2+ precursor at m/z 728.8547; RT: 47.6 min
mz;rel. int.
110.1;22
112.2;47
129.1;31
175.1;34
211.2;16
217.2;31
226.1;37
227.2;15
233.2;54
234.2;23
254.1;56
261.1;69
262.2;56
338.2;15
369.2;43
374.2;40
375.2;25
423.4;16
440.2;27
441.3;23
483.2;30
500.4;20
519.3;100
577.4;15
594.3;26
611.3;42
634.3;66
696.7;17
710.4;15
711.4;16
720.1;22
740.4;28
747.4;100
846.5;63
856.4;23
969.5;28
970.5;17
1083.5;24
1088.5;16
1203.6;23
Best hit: (+26.02)-INDNQVIDGAESR
Posterior probability: 85%
Calculated mass: 1455.6954 Da
Matched intensity: 55%
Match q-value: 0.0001
Residues whose order the peaks leave open: I1-N2, G9-S12
Interpreted peaks:
a1+ 112.2
y1+ 175.1
a2+ 226.1
b2+ 254.1
b3+ 369.2
y7++ or y3-NH3+ 374.2
b4+ 483.2
y5+ 519.3
b5-NH3+ 594.3
b5+ 611.3
y6+ 634.3
b6+ 710.4
parent-H2O++ 720.1
y7+ 747.4
y8+ 846.5
y10+ 1088.5
y11+ 1203.6

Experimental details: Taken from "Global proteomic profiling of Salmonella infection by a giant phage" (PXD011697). Organism of origin: Salmonella phage SPN3US. Sample details: material: cells; medium: M9CA medium with glucose. Protein cleavage by trypsin. Which instrument? Orbitrap Fusion Lumos. Fragment masses are of low resolution, good to about 0.5 m/z.